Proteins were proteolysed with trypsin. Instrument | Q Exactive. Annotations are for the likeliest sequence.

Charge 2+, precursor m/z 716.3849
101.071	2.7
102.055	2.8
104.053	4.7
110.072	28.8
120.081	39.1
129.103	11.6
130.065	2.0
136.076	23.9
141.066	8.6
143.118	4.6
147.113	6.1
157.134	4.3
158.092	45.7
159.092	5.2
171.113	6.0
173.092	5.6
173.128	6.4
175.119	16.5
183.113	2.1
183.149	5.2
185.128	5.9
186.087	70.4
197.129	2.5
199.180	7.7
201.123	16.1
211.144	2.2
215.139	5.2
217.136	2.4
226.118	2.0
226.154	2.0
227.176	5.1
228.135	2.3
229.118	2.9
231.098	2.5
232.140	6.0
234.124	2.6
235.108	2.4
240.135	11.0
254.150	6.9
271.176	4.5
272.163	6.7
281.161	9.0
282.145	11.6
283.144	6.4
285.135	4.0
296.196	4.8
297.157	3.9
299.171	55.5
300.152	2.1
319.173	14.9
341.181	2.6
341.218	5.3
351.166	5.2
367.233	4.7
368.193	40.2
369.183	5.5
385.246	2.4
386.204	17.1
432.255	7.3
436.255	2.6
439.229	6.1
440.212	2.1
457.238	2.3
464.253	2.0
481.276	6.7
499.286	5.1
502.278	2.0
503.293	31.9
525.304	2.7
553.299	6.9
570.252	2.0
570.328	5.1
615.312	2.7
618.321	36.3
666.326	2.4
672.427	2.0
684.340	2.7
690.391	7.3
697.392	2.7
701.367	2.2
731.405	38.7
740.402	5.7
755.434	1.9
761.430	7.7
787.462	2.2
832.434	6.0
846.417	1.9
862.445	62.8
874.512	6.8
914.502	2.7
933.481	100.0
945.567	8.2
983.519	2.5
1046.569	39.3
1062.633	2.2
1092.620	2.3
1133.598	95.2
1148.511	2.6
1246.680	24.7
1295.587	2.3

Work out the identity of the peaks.
175.119 y1, 232.140 y2, 319.173 y3, 432.255 y4, 503.293 y5, 618.321 y6, 731.405 y7, 862.445 y8, 933.481 y9, 1046.569 y10, 1133.598 y11, 1246.680 y12, 186.087 b2, 299.171 b3, 386.204 b4, 499.286 b5, 570.328 b6, 701.367 b7, 281.161 b3-H2O, 282.145 b3-NH3, 368.193 b4-H2O, 481.276 b5-H2O, 553.299 b6-NH3, 684.340 b7-NH3, 158.092 a2, 271.176 a3, 157.134 internal-AL-CO, 173.128 internal-LS-CO, 183.113 internal-LS-H2O, 185.128 internal-AL, 201.123 internal-LS, 229.118 internal-ID, 254.150 internal-ALS-H2O, 272.163 internal-ALS, 385.246 internal-ALSL, 104.053 imm M

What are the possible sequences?
NALSLAMIDALSGR
Est. probability: 99%